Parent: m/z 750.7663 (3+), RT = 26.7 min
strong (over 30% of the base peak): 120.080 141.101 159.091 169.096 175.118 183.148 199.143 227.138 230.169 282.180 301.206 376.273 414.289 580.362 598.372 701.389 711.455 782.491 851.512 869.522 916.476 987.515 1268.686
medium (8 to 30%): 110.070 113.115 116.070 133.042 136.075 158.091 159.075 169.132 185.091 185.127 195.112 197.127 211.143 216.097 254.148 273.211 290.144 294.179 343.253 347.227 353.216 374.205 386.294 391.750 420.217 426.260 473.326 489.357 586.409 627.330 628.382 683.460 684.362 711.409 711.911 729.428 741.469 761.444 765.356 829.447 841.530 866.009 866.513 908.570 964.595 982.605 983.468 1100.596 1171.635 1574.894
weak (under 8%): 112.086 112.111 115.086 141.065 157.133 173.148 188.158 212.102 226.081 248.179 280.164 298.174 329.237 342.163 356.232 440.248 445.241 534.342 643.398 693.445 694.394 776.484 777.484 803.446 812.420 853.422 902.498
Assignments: tag ion = 230.17, y7 = 701.39, int(PA) = 169.10, b2 = 414.29, b4 = 598.37, b7-H2O = 851.51, b7 = 869.52, y13 = 1268.69, b5 = 711.46, int(LPA) = 282.18, y9 = 916.48, b4-H2O = 580.36, int(PA-CO) = 141.10, y1 = 175.12, b6 = 782.49, y10 = 987.52, int(LP-CO) = 183.15, b1 = 301.21, int(LP) = 211.14, b8 = 982.61, y11 = 1100.60, int(PALA) = 353.22, a5 = 683.46, a2 = 386.29, b8-H2O = 964.60, y12 = 1171.64, y8 = 829.45, int(LA) = 185.13, y4 = 420.22, int(AS) = 159.08, y7-NH3 = 684.36, y1-NH3 = 158.09, int(SQ) = 216.10, a1 = 273.21, a7 = 841.53, int(PS) = 185.09, int(LA-CO) = 157.13, int(LPS) = 298.17, b5-H2O = 693.45, R-NH3 immonium = 112.09, int(AS-H2O) = 141.07, y8-NH3 = 812.42, int(PALAS) = 440.25, int(LPS-H2O) = 280.16
Candidate sequences:
* (+229.16)-ALPSLASLPALASQPALASSR, probability 99%
Modified residues: a TMT 6/10/11-plex tag on the N-terminus | Molecular formula: C97[13C]4H173N26[15N]O30 | Matched intensity: 63% | Bond coverage: 15 of 20 | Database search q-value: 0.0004 | Neutral mass: 2249.277 Da | Order not fixed by the main ion series: P3-S4, P15-L17, A18-S20

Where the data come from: The digesting enzyme was trypsin. The spectra were recorded with HCD fragmentation.